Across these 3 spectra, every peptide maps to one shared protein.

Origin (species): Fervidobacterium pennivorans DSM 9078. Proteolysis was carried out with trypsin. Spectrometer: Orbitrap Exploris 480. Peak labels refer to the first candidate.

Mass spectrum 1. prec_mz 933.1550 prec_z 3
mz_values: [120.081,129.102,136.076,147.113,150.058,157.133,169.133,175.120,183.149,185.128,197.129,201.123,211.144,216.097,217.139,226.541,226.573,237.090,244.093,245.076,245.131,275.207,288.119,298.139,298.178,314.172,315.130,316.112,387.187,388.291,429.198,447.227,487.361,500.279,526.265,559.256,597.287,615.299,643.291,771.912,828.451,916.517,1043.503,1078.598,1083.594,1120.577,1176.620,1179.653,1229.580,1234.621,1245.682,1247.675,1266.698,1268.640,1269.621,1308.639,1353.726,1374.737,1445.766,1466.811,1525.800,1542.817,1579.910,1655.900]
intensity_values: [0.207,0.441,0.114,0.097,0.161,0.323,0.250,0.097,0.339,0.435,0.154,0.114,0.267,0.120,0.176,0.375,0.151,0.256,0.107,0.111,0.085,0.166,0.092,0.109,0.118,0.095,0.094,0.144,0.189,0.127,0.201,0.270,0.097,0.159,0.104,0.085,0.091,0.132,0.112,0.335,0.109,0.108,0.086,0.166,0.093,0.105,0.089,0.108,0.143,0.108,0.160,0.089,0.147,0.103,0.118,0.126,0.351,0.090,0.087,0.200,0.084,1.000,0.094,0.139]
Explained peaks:
m/z 147.113: y1+
m/z 275.207: y2+
m/z 388.291: y3+
m/z 487.361: y4+
m/z 916.517: y7+
m/z 1245.682: y10+
m/z 1374.737: y11+
m/z 1445.766: y12+
m/z 1542.817: y13+
m/z 771.912: y13++
m/z 1655.900: y14+
m/z 828.451: y14++
m/z 185.128: b2+
m/z 314.172: b3+
m/z 429.198: b4+
m/z 643.291: b6+
m/z 129.102: y1-H2O+
m/z 1525.800: y13-NH3+
m/z 1176.620: y21-NH3++
m/z 157.133: a2+
m/z 615.299: a6+
m/z 288.119: GTE internal
m/z 298.139: PAE internal
m/z 316.112: AED internal
m/z 387.187: DLGT internal
Peptide call: LAEDVDLGTEVLPAESELNWEVIKK (high)

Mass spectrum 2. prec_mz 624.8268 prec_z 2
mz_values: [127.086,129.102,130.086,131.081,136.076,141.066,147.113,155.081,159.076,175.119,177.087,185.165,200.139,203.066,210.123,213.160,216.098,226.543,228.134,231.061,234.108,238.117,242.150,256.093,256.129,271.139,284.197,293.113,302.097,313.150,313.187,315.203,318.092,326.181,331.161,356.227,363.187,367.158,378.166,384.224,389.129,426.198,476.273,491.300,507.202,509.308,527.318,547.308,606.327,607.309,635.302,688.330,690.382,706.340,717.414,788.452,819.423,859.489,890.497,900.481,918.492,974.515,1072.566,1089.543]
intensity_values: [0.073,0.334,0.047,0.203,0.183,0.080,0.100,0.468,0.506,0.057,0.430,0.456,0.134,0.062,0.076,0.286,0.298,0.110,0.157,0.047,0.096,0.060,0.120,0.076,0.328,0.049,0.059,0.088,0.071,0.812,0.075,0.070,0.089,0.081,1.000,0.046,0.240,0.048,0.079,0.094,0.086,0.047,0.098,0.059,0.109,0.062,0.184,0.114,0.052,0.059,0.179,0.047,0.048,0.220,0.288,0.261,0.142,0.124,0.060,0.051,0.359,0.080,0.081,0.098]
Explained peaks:
m/z 177.087: y2+
m/z 234.108: y3+
m/z 331.161: y4+
m/z 213.160: b2+
m/z 284.197: b3+
m/z 527.318: b5+
m/z 918.492: b8+
m/z 1072.566: b10+
m/z 159.076: y2-H2O+
m/z 216.098: y3-H2O+
m/z 313.150: y4-H2O+
m/z 509.308: b5-H2O+
m/z 900.481: b8-H2O+
m/z 185.165: a2+
m/z 890.497: a8+
m/z 127.086: PG-CO internal
m/z 155.081: PG internal
m/z 200.139: AK internal
m/z 238.117: PGT-H2O internal
m/z 256.129: PGT internal
m/z 293.113: YE internal
m/z 378.166: DVY internal
m/z 136.076: imm Y
Peptide call: VLAKDVYEPGTG (high)

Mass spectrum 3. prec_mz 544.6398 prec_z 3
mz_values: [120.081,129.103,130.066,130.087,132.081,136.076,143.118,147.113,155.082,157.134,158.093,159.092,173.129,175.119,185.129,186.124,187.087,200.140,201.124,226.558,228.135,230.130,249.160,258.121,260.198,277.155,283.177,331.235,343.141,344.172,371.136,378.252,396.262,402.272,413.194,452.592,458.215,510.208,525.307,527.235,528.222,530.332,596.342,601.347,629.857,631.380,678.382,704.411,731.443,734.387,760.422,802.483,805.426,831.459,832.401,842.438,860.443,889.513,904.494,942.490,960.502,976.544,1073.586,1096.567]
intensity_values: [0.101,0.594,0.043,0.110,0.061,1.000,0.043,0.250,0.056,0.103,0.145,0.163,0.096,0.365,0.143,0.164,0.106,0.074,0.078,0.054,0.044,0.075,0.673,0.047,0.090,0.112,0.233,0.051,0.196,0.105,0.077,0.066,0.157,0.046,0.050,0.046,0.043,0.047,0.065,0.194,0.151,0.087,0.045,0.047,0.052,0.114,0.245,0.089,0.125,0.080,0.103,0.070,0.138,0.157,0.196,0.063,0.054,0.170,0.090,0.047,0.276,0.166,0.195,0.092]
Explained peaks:
m/z 147.113: y1+
m/z 260.198: y2+
m/z 331.235: y3+
m/z 402.272: y4+
m/z 530.332: y6+
m/z 631.380: y7+
m/z 760.422: y8+
m/z 831.459: y9+
m/z 960.502: y10+
m/z 1073.586: y11+
m/z 601.347: y12++
m/z 629.857: y13++
m/z 678.382: y14++
m/z 452.592: y14+++
m/z 277.155: b2+
m/z 129.103: y1-H2O+
m/z 130.087: y1-NH3+
m/z 942.490: y10-H2O+
m/z 249.160: a2+
m/z 155.082: PG internal
m/z 157.134: AI-CO internal
m/z 185.129: AI internal
m/z 186.124: GK internal
m/z 283.177: PGK internal
m/z 396.262: PGKI internal
m/z 525.307: PGKIE internal
m/z 596.342: PGKIEA internal
m/z 136.076: imm Y
Peptide call: IYPGKIEAETGAAAIK (high)

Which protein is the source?
DNA-directed RNA polymerase subunit beta' (rpoC, H9UF08).